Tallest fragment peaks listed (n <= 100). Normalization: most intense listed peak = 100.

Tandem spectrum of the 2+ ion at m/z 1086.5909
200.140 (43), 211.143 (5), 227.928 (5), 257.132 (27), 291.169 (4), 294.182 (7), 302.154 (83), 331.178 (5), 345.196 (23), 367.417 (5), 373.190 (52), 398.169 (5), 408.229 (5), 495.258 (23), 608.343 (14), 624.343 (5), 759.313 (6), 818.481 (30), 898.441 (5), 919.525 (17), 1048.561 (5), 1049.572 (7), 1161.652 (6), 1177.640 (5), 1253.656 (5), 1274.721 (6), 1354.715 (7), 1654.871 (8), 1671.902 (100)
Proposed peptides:
1) GLMAKPNGEIIETPIISNFK (confidence 99%)
Modifications: none
Error: +0.6 ppm
From protein: DNA-directed RNA polymerase subunit beta' (rpoC, A1B017)
Protein positions: 742-761
Taxon: Paracoccus denitrificans
Stretches of unproven order: G1-M3, P6-E9, P14-I15, F19-K20
Peaks accounted for:
* 294.182 = y2
* 408.229 = y3
* 495.258 = y4
* 608.343 = y5
* 818.481 = y7
* 919.525 = y8
* 1048.561 = y9
* 1161.652 = y10
* 1274.721 = y11
* 1671.902 = y15
* 302.154 = b3
* 373.190 = b4
* 898.441 = b9
* 1253.656 = b12
* 1354.715 = b13
* 1654.871 = y15-NH3
* 1049.572 = y19-NH3 2+
* 345.196 = a4
* 200.140 = int. AK
* 211.143 = int. PI
* 331.178 = int. MAK
* 398.169 = int. PNGE

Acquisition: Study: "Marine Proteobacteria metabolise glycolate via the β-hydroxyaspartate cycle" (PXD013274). Source species: Paracoccus denitrificans PD1222. Conditions of this sample: strain: PD1222; material: cells; time: mid-exponential phase; extract: SDS lysate, tryptic peptides (SP3). Protease: trypsin. The instrument used was Q Exactive.